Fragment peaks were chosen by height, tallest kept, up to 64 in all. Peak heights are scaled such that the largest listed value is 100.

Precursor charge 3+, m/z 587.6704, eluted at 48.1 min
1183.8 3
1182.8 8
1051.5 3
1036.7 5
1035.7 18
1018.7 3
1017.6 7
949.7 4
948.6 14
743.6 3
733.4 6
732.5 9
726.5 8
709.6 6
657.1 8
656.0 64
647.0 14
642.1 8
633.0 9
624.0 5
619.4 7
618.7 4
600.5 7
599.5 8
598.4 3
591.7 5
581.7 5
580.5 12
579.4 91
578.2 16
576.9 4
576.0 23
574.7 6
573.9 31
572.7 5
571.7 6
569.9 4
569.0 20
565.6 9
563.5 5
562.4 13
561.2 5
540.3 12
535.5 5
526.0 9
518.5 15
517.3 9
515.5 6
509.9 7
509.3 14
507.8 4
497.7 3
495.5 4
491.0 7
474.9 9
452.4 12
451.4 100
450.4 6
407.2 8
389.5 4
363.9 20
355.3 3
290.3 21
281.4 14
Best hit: GIHPTIISESFQK(+304.21) [very high, 99%]
Mods: a TMTpro tag on K13 | Chemical formula: C74[13C]7H130N18[15N]2O23 | Mass error: +5.7 ppm | Cleavages seen: 7 of 12 | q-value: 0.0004 | From protein: T-complex protein 1 subunit delta (CCT4, P50991) | Species: Homo sapiens | Order not shown by the fragments: I2-I6, S8-E9
Interpreted peaks:
- y1+ +K(+304.21), 451.4
- y2+ +Q, 579.4
- y3+ +F, 726.5
- y3++, 363.9
- y4++ +S, 407.2
- y6++ +SE, 515.5
- y12+++, 569.0
- b6+, 619.4
- b7+ +I, 732.5
- b9+ +SE, 948.6
- b9++, 474.9
- b10+ +S, 1035.7
- b10++, 518.5
- b11+ +F, 1182.8
- b12++ +Q, 656.0
- y2-NH3+, 562.4
- b10-H2O+, 1017.6
- b10-H2O++, 509.3
- b12-H2O++, 647.0
- y2++ or b3-H2O+, 290.3
- y1+ isotope, 452.4
- y2-NH3+ isotope, 563.5
- y2+ isotope, 580.5
- b9+ isotope, 949.7
- b10-H2O+ isotope, 1018.7
- b10+ isotope, 1036.7
- b11+ isotope, 1183.8

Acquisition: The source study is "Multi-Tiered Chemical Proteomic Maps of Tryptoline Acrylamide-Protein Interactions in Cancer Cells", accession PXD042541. Taxonomy: Homo sapiens. Sample conditions: strain: Ramos; material: cells. Protein digestion was performed with trypsin. Tandem mass spectra were obtained by CID. Low-resolution MS/MS; allow 0.5 m/z on fragment masses.